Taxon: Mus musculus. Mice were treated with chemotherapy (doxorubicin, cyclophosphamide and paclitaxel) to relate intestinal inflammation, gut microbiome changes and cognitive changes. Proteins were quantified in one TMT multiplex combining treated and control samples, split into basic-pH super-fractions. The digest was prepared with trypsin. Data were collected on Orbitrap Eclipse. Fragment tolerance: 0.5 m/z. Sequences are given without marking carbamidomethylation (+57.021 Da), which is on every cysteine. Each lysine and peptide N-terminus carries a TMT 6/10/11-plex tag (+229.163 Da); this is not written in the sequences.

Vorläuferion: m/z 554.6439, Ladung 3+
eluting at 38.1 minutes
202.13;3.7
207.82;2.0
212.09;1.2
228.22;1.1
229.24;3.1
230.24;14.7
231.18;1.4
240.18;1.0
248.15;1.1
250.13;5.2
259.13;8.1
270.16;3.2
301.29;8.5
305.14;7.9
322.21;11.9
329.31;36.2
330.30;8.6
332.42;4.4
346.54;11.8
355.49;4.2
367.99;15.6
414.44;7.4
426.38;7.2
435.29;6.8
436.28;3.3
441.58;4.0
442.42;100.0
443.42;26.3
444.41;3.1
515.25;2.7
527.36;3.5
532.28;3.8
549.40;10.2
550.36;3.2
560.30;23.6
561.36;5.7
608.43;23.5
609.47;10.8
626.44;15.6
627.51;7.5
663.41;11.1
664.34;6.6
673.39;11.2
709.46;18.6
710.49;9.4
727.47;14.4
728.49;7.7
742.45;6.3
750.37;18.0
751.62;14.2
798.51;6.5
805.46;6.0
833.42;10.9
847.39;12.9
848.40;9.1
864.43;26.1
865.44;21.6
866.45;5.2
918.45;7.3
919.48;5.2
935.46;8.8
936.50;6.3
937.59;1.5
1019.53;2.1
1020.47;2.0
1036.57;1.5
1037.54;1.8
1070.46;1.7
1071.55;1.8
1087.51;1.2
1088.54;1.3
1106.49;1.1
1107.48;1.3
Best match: VIPSTANSNNLFR
Match confidence: secure
Not ruled out: -
Elemental formula: C70[13C]4H121N20[15N]O22
Calculated mass: 1660.9100 Da
Share of listed intensity explained: 64%
Cleavages seen: 10 of 12
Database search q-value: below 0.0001
Residues the ladder does not order: P3-S4, F12-R13
Labelled peaks:
442.42  b2
329.31  b1
443.42  b2 isotope
864.43  y7
608.43  b4-H2O
709.46  b5-H2O
750.37  y6
626.44  b4
727.47  b5
847.39  y7-NH3
322.21  y2
663.41  y5
609.47  b4-H2O isotope
549.40  y4
710.49  b5-H2O isotope
935.46  y8
301.29  a1
305.14  y2-NH3
728.49  b5 isotope
627.51  b4 isotope
414.44  a2
918.45  y8-NH3
435.29  y3
798.51  b6
936.50  y8 isotope
919.48  y8-NH3 isotope
532.28  y4-NH3
550.36  y4 isotope
1019.53  y9-NH3
1036.57  y9